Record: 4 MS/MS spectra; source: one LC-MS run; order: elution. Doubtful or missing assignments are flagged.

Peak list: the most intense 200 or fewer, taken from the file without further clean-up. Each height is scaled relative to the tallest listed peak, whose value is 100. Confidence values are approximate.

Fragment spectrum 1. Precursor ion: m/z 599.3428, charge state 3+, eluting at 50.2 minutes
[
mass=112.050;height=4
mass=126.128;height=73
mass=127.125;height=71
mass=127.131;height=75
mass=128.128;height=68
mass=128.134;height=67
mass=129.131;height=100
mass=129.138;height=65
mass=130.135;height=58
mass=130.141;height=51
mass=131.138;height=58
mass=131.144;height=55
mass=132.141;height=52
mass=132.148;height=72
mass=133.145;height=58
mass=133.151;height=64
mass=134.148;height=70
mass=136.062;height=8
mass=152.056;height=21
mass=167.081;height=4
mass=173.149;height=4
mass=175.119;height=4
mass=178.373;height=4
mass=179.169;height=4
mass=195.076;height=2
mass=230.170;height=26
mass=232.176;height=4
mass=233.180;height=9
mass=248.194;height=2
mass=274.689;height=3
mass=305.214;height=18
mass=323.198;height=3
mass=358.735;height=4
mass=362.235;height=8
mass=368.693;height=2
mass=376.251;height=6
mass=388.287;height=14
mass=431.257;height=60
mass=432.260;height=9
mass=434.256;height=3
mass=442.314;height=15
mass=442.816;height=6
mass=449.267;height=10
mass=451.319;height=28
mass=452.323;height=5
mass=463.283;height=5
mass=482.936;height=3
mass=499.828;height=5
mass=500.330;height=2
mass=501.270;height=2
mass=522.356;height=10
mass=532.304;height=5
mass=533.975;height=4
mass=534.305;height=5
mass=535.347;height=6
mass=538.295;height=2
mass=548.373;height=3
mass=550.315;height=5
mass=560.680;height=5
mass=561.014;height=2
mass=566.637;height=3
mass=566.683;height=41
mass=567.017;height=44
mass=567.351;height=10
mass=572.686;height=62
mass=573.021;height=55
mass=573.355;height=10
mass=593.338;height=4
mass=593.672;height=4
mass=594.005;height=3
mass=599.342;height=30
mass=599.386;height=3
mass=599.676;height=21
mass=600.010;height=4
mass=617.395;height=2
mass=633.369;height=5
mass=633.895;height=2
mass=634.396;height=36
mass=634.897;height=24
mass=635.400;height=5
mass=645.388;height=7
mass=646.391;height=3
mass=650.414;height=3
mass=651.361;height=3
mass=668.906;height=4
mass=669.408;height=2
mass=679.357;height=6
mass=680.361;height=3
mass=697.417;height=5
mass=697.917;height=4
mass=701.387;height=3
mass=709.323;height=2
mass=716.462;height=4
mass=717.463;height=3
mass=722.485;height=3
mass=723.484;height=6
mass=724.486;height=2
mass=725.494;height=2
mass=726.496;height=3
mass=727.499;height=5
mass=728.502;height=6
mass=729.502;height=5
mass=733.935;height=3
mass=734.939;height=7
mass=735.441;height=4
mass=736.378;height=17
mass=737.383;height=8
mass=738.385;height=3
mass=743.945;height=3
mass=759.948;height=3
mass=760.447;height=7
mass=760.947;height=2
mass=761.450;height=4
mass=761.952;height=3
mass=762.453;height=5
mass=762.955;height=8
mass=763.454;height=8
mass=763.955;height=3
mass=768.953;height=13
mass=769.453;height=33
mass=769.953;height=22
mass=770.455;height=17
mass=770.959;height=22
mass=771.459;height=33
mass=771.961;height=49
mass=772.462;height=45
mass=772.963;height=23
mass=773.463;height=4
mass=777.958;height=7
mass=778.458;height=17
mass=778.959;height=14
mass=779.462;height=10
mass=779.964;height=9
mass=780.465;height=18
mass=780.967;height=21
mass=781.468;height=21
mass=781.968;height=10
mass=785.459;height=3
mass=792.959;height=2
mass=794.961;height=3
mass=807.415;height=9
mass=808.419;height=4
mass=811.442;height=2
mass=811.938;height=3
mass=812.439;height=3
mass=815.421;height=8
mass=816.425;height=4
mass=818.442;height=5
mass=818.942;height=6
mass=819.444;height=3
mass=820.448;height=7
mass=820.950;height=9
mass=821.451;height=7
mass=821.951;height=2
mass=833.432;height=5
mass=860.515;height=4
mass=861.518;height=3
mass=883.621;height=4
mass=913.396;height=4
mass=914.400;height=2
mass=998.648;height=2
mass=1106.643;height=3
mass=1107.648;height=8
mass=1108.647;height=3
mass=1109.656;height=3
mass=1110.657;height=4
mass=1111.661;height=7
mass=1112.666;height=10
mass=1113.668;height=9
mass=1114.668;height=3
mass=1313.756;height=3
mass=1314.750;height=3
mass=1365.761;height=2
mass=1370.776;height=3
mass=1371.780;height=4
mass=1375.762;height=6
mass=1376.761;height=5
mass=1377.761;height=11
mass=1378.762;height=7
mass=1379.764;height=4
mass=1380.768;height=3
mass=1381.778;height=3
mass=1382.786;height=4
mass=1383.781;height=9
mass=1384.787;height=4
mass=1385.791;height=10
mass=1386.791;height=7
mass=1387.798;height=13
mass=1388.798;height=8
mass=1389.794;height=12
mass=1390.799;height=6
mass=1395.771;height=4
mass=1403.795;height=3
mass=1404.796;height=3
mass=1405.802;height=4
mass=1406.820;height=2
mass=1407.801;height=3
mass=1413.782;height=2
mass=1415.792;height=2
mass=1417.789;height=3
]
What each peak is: 129.131 (reporter), 127.131 (reporter), 126.128 (reporter), 132.148 (reporter), 127.125 (reporter), 134.148 (reporter), 128.128 (reporter), 128.134 (reporter), 129.138 (reporter), 133.151 (reporter), 431.257 (b2-H3PO4+), 130.135 (reporter), 133.145 (reporter), 131.138 (reporter), 131.144 (reporter), 132.141 (reporter), 130.141 (reporter), 567.017 (parent-H3PO4+++ 13C), 566.683 (parent-H3PO4+++), 634.396 (y6++), 599.342 (parent+++), 451.319 (y1+), 634.897 (y6++ 13C), 599.676 (parent+++ 13C), 305.214 (tag ion), 442.314 (y2++), 567.351 (parent-H3PO4+++ 13C2), 432.260 (b2-H3PO4+ 13C), 815.421 (b6-H3PO4+), 362.235 (b1+), 535.347 (y4++), 442.816 (y2++ 13C), 635.400 (y6++ 13C2), 452.323 (y1+ 13C), 499.828 (y3++), 593.672 (parent-H2O+++ 13C), 668.906 (y7-H3PO4++), 600.010 (parent+++ 13C2), 883.621 (y2+), 816.425 (b6-H3PO4+ 13C), 593.338 (parent-H2O+++), 913.396 (b6+), 594.005 (parent-H2O+++ 13C2), 669.408 (y7-H3PO4++ 13C), 914.400 (b6+ 13C), 500.330 (y3++ 13C), 998.648 (y3+), 709.323 (b4-H2O+)
Peptide: (+304.21)-GS(+79.97)PTADK(+304.21)K(+304.21)
Probability correct: 0.85
Lower-ranked matches: (+304.21)-GSPT(+79.97)ADK(+304.21)K(+304.21) [0.10]
The fragments leave the site open.
Calculated monoisotopic mass: 1795.0063 Da
Measured neutral mass: 1795.007 Da

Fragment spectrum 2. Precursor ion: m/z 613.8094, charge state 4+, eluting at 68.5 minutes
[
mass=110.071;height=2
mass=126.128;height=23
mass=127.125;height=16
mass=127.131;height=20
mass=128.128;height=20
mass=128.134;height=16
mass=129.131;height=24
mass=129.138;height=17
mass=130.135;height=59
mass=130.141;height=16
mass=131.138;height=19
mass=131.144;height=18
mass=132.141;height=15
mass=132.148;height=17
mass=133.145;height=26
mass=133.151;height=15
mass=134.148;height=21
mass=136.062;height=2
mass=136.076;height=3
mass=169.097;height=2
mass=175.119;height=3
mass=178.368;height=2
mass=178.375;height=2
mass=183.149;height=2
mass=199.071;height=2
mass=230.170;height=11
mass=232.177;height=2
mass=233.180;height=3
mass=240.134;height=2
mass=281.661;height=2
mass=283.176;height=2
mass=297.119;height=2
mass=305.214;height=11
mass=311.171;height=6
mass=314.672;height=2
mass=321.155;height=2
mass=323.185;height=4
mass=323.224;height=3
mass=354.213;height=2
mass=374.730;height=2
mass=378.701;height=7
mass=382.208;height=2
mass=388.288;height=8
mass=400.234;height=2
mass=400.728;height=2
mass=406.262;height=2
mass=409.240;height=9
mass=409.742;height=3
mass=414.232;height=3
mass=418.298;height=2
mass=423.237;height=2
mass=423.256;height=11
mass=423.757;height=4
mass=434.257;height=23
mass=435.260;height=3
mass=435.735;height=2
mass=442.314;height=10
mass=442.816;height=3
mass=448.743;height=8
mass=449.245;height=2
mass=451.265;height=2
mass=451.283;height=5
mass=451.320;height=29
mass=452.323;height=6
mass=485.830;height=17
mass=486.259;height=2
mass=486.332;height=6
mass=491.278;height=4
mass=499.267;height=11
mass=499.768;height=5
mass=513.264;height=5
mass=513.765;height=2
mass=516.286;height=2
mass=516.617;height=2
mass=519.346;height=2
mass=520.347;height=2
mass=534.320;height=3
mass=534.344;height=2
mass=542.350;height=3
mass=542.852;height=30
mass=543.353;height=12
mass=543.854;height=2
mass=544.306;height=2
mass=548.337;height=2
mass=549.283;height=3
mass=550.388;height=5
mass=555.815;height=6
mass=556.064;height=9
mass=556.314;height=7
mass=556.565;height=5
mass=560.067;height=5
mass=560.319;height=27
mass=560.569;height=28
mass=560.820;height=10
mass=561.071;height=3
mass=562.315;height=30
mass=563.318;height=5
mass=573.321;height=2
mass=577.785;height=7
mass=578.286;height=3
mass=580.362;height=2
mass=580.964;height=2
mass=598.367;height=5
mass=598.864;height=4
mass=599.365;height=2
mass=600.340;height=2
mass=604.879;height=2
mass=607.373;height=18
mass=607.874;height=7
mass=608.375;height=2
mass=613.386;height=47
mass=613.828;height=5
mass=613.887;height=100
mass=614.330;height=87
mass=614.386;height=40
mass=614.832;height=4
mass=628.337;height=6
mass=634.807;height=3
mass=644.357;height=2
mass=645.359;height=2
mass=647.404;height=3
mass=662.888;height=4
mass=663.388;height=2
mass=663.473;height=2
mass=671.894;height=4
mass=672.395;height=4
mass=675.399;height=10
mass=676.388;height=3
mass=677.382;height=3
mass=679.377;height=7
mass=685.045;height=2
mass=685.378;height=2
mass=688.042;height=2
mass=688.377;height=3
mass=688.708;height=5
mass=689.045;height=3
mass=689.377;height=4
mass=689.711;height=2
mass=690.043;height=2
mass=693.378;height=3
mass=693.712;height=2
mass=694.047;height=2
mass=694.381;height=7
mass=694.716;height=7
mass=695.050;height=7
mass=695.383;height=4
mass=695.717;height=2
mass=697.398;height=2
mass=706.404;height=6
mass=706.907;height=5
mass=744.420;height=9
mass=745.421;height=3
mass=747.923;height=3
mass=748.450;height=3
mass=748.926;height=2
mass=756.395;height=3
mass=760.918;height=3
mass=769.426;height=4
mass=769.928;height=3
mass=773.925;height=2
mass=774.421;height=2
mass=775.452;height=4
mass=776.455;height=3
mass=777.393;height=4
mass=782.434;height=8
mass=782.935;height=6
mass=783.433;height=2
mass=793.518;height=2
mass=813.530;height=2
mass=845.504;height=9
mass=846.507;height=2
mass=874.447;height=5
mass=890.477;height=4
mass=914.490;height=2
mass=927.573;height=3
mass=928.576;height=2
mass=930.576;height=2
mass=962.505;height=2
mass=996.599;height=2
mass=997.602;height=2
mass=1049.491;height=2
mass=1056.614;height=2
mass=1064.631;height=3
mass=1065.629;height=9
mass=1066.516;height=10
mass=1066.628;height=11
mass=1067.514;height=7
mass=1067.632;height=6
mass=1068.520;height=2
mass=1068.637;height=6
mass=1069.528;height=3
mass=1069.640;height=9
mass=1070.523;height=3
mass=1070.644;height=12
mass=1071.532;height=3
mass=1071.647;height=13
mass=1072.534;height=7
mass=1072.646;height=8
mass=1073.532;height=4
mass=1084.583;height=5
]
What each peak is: 130.135 (reporter), 542.852 (y4++), 562.315 (b2+), 451.320 (y1+), 133.145 (reporter), 129.131 (reporter), 434.257 (b1+), 126.128 (reporter), 134.148 (reporter), 128.128 (reporter), 127.131 (reporter), 131.138 (reporter), 607.373 (y5++), 131.144 (reporter), 485.830 (y3++), 132.148 (reporter), 129.138 (reporter), 127.125 (reporter), 128.134 (reporter), 130.141 (reporter), 133.151 (reporter), 132.141 (reporter), 543.353 (y4++ 13C), 305.214 (tag ion), 675.399 (b3+), 442.314 (y2++), 744.420 (b4-H3PO4+), 607.874 (y5++ 13C), 486.332 (y3++ 13C), 706.404 (y7-H3PO4++), 452.323 (y1+ 13C), 563.318 (b2+ 13C), 598.367 (y5-H2O++), 706.907 (y7-H3PO4++ 13C), 671.894 (y6++), 662.888 (y6-H2O++), 672.395 (y6++ 13C), 598.864 (y5-H2O++ 13C), 435.260 (b1+ 13C), 534.320 (a2+), 442.816 (y2++ 13C), 647.404 (a3+), 745.421 (b4-H3PO4+ 13C), 663.388 (y6-H2O++ 13C), 608.375 (y5++ 13C2), 543.854 (y4++ 13C2), 406.262 (a1+), 599.365 (y5-H2O++ 13C2), 534.344 (y4-NH3++), 544.306 (b2-H2O+)
Peptide: (+304.21)-EQLS(+79.97)TS(+79.97)EENSK(+304.21)K(+304.21)
Probability correct: 0.70
Lower-ranked matches: (+304.21)-EQLST(+79.97)S(+79.97)EENSK(+304.21)K(+304.21) [0.20]; (+304.21)-EQLS(+79.97)T(+79.97)SEENSK(+304.21)K(+304.21) [0.05]
The fragments leave the site open.
Measured neutral mass: 2451.208 Da

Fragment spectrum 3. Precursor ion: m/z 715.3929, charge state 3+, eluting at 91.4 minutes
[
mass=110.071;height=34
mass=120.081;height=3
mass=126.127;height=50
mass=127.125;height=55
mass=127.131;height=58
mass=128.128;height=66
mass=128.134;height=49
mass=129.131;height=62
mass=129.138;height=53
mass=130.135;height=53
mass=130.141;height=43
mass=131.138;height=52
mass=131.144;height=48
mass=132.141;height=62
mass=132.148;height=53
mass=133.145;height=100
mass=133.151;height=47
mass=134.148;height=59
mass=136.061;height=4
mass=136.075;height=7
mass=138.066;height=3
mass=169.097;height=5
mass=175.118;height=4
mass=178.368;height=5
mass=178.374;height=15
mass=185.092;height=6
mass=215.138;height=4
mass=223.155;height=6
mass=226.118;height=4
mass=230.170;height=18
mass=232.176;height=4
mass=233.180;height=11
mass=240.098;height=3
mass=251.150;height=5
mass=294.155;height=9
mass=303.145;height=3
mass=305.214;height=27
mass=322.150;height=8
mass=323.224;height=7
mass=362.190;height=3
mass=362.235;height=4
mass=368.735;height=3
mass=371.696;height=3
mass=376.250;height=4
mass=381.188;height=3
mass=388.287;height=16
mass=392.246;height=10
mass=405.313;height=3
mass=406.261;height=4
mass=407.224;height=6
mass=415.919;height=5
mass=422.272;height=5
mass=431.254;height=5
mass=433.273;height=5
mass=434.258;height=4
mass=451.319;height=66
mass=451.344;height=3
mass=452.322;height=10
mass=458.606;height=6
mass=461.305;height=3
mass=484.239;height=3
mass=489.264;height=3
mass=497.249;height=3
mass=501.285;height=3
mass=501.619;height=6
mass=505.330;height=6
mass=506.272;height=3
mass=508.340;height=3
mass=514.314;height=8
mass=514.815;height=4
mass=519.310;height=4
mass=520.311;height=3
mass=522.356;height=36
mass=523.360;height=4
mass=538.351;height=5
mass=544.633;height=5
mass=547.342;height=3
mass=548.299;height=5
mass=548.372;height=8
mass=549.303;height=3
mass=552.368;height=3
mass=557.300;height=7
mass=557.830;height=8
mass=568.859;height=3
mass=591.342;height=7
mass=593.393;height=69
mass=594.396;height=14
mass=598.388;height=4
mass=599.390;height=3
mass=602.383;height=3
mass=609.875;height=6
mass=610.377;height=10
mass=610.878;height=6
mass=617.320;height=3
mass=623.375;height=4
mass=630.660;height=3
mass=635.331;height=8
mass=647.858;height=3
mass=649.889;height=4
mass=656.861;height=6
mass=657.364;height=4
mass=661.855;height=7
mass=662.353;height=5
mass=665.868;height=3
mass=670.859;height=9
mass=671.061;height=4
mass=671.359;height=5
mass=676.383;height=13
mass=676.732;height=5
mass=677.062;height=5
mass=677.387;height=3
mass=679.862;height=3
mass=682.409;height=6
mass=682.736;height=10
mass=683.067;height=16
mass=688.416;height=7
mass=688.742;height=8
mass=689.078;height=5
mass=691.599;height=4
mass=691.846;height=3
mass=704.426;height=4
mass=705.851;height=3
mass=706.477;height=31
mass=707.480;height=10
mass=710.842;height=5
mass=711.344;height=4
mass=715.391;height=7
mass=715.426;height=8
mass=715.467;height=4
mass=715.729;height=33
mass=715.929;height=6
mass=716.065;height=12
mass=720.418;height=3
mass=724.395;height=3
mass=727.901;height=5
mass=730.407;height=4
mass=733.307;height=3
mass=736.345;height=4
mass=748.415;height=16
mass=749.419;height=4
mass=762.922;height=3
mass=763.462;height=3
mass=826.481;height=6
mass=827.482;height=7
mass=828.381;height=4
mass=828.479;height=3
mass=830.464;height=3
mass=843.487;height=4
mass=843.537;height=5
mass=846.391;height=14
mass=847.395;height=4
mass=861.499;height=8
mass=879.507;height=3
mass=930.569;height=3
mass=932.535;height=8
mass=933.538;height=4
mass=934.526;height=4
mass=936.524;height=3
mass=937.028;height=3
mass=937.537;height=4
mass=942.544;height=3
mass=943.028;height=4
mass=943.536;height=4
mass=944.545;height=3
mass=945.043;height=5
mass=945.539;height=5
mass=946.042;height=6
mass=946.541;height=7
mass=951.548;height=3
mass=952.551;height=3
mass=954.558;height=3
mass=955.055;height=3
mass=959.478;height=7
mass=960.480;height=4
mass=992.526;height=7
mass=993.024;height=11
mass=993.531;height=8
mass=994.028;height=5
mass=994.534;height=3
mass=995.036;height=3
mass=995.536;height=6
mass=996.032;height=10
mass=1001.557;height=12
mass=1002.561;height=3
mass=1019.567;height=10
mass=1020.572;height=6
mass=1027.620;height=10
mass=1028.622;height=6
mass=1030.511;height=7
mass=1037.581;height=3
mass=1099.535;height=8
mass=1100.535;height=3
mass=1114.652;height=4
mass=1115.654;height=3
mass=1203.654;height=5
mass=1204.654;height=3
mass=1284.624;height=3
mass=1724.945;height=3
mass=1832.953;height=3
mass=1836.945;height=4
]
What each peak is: 133.145 (reporter), 593.393 (y3+), 451.319 (y1+), 128.128 (reporter), 129.131 (reporter), 132.141 (reporter), 134.148 (reporter), 127.131 (reporter), 127.125 (reporter), 132.148 (reporter), 129.138 (reporter), 130.135 (reporter), 131.138 (reporter), 126.127 (reporter), 128.134 (reporter), 131.144 (reporter), 133.151 (reporter), 130.141 (reporter), 522.356 (y2+), 110.071 (immonium H), 706.477 (y4+), 305.214 (tag ion), 748.415 (b5-H3PO4+), 683.067 (parent-H3PO4+++ 13C), 846.391 (b5+), 594.396 (y3+ 13C), 452.322 (y1+ 13C), 1019.567 (b8-H3PO4+), 392.246 (b1+), 682.736 (parent-H3PO4+++), 1027.620 (y7+), 707.480 (y4+ 13C), 670.859 (b11-H3PO4++), 932.535 (b7-H3PO4+), 557.830 (y8++), 514.314 (y7++), 635.331 (b4-H3PO4+), 861.499 (b6-H3PO4+), 1099.535 (b8-H2O+), 322.150 (int PSH), 1030.511 (b7+), 959.478 (b6+), 715.391 (parent+++), 1028.622 (y7+ 13C), 185.092 (int SP), 505.330 (y2-NH3+), 223.155 (int HI-CO), 1020.572 (b8-H3PO4+ 13C), 843.537 (y5+), 1203.654 (b10-H3PO4+), 422.272 (y5++), 548.299 (b3-H3PO4+), 671.359 (b11-H3PO4++ 13C), 710.842 (b11-H2O++), 251.150 (int HI), 514.815 (y7++ 13C), 828.381 (b5-H2O+), 523.360 (y2+ 13C), 1114.652 (y8+), 960.480 (b6+ 13C), 933.538 (b7-H3PO4+ 13C), 847.395 (b5+ 13C), 649.889 (y10++), 749.419 (b5-H3PO4+ 13C), 711.344 (b11-H2O++ 13C), 1115.654 (y8+ 13C), 930.569 (y6+), 733.307 (b4+), 762.922 (b13-H3PO4++), 1204.654 (b10-H3PO4+ 13C), 506.272 (int PSHIA), 1100.535 (b8-H2O+ 13C), 549.303 (b3-H3PO4+ 13C)
Peptide: (+304.21)-SSS(+79.97)SLLASPSHIAAK(+304.21)
Probability correct: 0.55
Lower-ranked matches: (+304.21)-SS(+79.97)SSLLASPSHIAAK(+304.21) [0.35]; (+304.21)-SSSS(+79.97)LLASPSHIAAK(+304.21) [0.05]
The fragments leave the site open.
Measured neutral mass: 2143.157 Da

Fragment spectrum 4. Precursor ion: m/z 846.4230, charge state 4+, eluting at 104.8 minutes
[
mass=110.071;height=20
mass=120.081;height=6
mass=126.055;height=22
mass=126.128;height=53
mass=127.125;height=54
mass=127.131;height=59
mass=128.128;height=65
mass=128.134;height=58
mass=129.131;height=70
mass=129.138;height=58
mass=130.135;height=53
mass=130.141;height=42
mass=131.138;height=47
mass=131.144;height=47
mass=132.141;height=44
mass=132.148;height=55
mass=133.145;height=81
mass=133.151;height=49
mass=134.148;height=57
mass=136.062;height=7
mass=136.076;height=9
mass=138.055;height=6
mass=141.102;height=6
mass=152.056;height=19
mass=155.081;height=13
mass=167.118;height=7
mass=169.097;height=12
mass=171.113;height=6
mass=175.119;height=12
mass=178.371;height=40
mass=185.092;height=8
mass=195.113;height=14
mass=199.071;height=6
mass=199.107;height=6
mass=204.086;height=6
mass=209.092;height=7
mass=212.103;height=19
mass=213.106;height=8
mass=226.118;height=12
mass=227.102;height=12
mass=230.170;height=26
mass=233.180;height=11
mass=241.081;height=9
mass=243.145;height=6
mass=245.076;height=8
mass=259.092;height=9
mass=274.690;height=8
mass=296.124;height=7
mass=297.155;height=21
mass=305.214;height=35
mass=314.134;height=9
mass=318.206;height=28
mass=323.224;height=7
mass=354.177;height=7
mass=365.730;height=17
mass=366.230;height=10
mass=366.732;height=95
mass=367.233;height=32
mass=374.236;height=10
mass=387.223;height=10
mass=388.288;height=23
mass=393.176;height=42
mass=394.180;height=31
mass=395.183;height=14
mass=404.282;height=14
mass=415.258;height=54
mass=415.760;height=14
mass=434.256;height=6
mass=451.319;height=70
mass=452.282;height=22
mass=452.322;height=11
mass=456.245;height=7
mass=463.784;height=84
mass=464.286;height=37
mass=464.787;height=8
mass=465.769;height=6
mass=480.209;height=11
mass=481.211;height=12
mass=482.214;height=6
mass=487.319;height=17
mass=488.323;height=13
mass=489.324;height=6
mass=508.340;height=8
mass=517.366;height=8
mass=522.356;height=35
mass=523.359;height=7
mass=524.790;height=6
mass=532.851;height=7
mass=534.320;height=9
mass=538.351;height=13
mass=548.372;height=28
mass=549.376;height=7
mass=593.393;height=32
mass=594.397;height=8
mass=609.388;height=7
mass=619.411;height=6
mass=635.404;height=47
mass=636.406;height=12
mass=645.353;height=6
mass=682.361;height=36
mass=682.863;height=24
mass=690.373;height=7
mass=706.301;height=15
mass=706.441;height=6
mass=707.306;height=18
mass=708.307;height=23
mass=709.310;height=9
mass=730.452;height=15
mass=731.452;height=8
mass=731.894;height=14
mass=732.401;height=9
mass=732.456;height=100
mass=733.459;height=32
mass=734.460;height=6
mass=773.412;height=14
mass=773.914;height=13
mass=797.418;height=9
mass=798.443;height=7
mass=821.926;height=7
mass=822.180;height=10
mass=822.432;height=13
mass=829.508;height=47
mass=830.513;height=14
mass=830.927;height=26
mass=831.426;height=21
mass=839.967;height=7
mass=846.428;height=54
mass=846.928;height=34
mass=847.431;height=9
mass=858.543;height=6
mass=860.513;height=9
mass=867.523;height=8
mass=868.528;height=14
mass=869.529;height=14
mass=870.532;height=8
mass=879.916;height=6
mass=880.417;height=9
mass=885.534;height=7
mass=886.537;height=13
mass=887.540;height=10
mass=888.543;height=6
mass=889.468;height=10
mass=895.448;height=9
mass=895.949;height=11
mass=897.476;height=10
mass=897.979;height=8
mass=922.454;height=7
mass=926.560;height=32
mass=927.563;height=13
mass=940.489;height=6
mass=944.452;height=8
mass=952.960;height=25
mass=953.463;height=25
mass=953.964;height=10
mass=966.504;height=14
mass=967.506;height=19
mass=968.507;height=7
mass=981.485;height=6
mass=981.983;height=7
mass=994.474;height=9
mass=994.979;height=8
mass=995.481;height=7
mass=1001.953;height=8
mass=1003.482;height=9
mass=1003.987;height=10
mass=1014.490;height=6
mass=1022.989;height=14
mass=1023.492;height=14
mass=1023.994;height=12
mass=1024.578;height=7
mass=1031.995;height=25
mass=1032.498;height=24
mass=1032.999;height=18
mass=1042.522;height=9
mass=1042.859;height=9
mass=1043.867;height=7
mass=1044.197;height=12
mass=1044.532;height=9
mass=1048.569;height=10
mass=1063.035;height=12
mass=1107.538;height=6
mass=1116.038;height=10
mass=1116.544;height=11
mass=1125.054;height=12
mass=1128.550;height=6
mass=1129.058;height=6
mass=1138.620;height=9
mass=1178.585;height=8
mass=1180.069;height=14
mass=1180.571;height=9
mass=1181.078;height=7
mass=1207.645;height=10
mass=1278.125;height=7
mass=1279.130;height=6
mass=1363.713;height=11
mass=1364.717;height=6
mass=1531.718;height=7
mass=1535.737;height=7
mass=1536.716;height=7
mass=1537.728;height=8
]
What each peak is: 732.456 (y4+), 366.732 (y4++), 463.784 (y6++), 133.145 (reporter), 451.319 (y1+), 129.131 (reporter), 128.128 (reporter), 127.131 (reporter), 129.138 (reporter), 128.134 (reporter), 134.148 (reporter), 132.148 (reporter), 127.125 (reporter), 415.258 (y5++), 130.135 (reporter), 126.128 (reporter), 133.151 (reporter), 829.508 (y5+), 131.138 (reporter), 131.144 (reporter), 635.404 (y3+), 132.141 (reporter), 130.141 (reporter), 464.286 (y6++ 13C), 682.361 (b9++), 305.214 (tag ion), 926.560 (y6+), 367.233 (y4++ 13C), 733.459 (y4+ 13C), 318.206 (y3++), 830.927 (b12-H3PO4++), 952.960 (b14-H3PO4++), 953.463 (b14-H3PO4++ 13C), 1031.995 (b16-H3PO4++), 1032.498 (b16-H3PO4++ 13C), 682.863 (b9++ 13C), 452.282 (b1+), 297.155 (int PAQ), 831.426 (b12-H3PO4++ 13C), 1032.999 (b16-H3PO4++ 13C2), 773.412 (b11-H3PO4++), 415.760 (y5++ 13C), 731.894 (b10++), 830.513 (y5+ 13C), 1180.069 (b19-H3PO4++), 195.113 (int PP), 773.914 (b11-H3PO4++ 13C), 538.351 (y2+), 927.563 (y6+ 13C), 155.081 (int GP), 822.432 (parent-H3PO4++++ 13C2), 169.097 (int PA), 226.118 (int QP), 636.406 (y3+ 13C), 1116.544 (b18-H3PO4++ 13C), 1363.713 (b9+), 452.322 (y1+ 13C), 895.949 (b13-H3PO4++ 13C), 1003.987 (b15-H3PO4++ 13C), 1116.038 (b18-H3PO4++), 1048.569 (b6+), 953.964 (b14-H3PO4++ 13C2), 822.180 (parent-H3PO4++++ 13C), 1003.482 (b15-H3PO4++), 1180.571 (b19-H3PO4++ 13C), 880.417 (b12++ 13C), 732.401 (b10++ 13C), 895.448 (b13-H3PO4++), 245.076 (int ED), 185.092 (int PS), 1001.953 (b14++), 464.787 (y6++ 13C2), 354.177 (int GPAQ), 167.118 (int PP-CO), 1181.078 (b19-H3PO4++ 13C2), 821.926 (parent-H3PO4++++), 141.102 (int PA-CO), 524.790 (b6++), 734.460 (y4+ 13C2), 879.916 (b12++), 120.081 (immonium F), 1364.717 (b9+ 13C)
Peptide: (+304.21)-FPVREDLSDVT(+79.97)DEDTGPAQPPPPSK(+304.21)
Probability correct: 0.99
Calculated monoisotopic mass: 3381.6627 Da
Measured neutral mass: 3381.663 Da

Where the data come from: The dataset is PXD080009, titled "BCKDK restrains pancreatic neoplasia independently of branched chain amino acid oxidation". The sample material stems from Mus musculus. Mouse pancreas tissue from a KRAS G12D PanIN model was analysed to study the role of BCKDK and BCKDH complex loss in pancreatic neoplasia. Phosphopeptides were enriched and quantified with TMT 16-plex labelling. The sample: material: pancreas tissue; extract: phosphopeptide enrichment (Fe-NTA). Proteolytic enzyme: trypsin. MS2 spectra: HCD, acquired on Orbitrap Fusion Lumos.